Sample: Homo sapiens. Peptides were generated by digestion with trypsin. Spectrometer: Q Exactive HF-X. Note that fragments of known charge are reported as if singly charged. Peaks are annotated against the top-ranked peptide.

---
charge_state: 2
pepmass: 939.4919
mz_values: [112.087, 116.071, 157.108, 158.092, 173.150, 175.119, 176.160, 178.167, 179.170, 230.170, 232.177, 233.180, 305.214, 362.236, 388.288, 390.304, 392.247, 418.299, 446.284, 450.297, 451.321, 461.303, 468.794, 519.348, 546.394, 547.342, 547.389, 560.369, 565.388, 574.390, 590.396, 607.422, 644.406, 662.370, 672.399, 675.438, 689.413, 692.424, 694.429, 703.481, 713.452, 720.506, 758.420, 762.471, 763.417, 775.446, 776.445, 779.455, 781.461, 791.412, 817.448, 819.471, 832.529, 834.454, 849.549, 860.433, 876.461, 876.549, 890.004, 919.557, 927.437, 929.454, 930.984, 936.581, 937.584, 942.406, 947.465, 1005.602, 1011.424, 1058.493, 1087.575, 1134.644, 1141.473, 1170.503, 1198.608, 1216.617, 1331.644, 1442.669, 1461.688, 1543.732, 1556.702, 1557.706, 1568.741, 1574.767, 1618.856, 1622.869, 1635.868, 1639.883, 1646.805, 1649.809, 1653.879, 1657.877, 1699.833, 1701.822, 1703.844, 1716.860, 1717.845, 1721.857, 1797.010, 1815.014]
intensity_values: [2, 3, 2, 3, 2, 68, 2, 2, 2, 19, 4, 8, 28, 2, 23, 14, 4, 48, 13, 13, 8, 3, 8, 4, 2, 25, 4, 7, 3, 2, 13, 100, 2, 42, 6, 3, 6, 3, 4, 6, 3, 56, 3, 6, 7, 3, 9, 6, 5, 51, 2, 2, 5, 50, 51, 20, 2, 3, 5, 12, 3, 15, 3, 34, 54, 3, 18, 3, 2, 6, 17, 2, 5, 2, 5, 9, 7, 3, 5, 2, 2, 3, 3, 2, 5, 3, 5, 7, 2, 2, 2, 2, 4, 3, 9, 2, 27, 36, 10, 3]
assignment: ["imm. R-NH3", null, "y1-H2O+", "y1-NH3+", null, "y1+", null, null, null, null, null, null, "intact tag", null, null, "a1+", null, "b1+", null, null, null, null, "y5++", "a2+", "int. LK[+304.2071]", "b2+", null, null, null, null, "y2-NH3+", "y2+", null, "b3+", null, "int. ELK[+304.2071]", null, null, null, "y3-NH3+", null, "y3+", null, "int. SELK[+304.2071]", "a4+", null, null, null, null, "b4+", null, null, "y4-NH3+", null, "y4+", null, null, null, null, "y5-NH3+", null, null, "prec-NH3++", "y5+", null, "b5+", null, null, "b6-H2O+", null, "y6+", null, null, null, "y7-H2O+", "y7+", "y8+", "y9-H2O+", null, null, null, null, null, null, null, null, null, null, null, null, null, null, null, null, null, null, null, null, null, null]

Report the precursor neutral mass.
Evaluating 2 × (m/z − 1.00728) gives 1876.969 Da.

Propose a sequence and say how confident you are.
[+304.2071]-LEDEC[+47.9847]SELK[+304.2071]R
Confidence in the match: probable, 90%

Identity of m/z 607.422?
The peak at m/z 607.422 belongs to y2+, i.e. the last 2 residues (KR), charge 1+.